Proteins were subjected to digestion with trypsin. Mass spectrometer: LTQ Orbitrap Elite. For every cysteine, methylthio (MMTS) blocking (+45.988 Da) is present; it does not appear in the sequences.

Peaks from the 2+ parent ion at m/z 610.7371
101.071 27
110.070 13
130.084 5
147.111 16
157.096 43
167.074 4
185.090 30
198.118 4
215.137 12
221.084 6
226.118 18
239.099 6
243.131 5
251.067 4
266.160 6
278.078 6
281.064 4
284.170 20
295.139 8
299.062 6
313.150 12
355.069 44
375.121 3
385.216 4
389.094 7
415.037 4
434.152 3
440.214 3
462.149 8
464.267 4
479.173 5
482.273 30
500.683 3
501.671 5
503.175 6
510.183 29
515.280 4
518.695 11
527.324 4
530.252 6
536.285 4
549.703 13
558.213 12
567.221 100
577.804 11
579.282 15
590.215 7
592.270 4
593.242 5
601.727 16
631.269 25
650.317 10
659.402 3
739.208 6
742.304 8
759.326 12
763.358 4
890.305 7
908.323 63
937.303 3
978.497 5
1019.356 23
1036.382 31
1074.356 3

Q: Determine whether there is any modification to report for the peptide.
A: No reportable modification.

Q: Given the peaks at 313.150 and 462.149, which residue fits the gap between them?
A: The separation is 148.999, consistent with cysteine (C) with methylthio (MMTS) blocking at residue mass 148.997.

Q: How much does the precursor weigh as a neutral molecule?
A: 1219.460 Da, which is the difference m/z − 1.00728 multiplied by 2.

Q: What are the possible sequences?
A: SPQCQCPTHK
P(correct): 0.99

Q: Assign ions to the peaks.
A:
Q immonium 101.071
H immonium 110.070
y1-NH3 130.084
y1 147.111
a2 157.096
b2 185.090
internal-PQ 226.118
y2-H2O 266.160
y2 284.170
b3-H2O 295.139
b3 313.150
y3 385.216
a4 434.152
b4 462.149
y4-H2O 464.267
y4 482.273
internal-PQCQ 503.175
y8-NH3(2+) 510.183
y8(2+) 518.695
y9-H2O(2+) 558.213
y9(2+) 567.221
parent-H2O(2+) 601.727
y5 631.269
b6 739.208
y6-NH3 742.304
y6 759.326
y7-H2O 890.305
y7 908.323
b8 937.303
y8-NH3 1019.356
y8 1036.382
b9 1074.356

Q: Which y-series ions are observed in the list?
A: y1, y2, y3, y4, y5, y6, y7, y8 and y9.

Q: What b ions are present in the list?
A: b2, b3, b4, b6, b8 and b9.